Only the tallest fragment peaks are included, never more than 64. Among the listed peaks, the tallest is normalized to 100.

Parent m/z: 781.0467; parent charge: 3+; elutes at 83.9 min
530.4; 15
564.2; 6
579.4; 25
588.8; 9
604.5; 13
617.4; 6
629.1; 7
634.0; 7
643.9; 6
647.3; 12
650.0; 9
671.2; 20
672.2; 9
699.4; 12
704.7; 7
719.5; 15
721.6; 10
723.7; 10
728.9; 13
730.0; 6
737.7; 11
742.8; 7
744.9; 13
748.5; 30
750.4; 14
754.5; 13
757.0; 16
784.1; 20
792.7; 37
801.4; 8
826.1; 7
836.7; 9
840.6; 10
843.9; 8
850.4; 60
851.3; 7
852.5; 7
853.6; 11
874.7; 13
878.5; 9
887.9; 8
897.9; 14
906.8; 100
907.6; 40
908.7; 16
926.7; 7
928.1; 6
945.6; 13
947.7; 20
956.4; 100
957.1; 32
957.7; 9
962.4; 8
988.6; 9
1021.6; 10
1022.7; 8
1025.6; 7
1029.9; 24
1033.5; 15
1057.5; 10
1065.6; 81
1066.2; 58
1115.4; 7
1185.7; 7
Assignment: LVAM[+15.9949]VLDAATRYNGMDETAQR, 0.99
Modified residues: oxidation on M4; Calculated mass: 2340.1202 Da; Share of listed intensity explained: 35%; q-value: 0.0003; Neutral mass: 2340.118 Da
Assignments: y5 (604.5), y6 (719.5), y9 (1021.6), y11^2+ (671.2), y12^2+ (721.6), y13^2+ (757.0), y14^2+ (792.7), y16^2+ (906.8), y17^2+ (956.4), y18^2+ (1029.9), b5 (530.4), b11^2+ (579.4), y9 M+1 (1022.7)

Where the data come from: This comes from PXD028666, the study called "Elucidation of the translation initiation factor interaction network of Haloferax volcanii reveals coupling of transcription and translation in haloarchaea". Organism: Haloferax volcanii. Recorded for this sample: material: cytoplasmic extract, nickel affinity eluate; extract: His6-tag co-affinity isolation, tryptic digest. The digesting enzyme was trypsin. Fragment spectra were generated by CID and measured on LTQ Orbitrap Velos. MS2 resolution: low (0.5 m/z tolerance).